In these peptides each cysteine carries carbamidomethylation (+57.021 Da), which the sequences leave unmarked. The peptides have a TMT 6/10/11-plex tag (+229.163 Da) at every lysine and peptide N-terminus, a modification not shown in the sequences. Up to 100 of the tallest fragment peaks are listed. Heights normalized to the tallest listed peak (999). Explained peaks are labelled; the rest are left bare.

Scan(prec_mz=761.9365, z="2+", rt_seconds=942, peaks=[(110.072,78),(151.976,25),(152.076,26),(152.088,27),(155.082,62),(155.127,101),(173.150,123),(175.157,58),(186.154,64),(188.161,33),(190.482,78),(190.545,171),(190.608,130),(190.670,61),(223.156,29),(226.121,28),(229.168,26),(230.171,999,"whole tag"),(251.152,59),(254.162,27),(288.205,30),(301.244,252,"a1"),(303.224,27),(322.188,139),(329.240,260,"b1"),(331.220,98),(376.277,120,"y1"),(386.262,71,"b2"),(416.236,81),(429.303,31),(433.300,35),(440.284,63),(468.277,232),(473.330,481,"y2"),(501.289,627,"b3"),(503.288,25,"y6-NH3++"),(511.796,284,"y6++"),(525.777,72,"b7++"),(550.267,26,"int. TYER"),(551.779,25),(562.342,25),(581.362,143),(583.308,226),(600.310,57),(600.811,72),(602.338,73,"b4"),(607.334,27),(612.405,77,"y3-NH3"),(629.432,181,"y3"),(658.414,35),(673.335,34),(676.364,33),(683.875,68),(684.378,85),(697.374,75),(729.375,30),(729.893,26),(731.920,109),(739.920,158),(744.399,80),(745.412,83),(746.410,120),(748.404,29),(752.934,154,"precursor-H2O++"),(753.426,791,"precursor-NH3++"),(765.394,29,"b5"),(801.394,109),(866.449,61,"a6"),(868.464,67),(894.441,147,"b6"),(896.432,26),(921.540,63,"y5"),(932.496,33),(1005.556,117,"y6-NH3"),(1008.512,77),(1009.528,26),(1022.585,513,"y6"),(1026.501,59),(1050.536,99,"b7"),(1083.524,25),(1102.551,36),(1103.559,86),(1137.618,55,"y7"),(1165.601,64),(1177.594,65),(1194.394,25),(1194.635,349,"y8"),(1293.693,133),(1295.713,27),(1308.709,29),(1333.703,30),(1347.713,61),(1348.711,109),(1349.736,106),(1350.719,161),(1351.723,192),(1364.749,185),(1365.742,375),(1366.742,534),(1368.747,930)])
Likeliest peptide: VGDTYERPK (confident)
Monoisotopic mass: 1521.8557 Da | Share of listed intensity explained: 46% | Backbone bonds with an ion: 8 of 8 | Neutral mass: 1521.858 Da | Residues whose order the peaks leave open: none

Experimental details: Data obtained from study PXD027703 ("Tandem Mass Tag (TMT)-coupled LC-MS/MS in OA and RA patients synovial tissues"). The sample was sourced from Homo sapiens. For digestion, trypsin was used. Fragmentation was carried out by HCD, with Q Exactive as the instrument.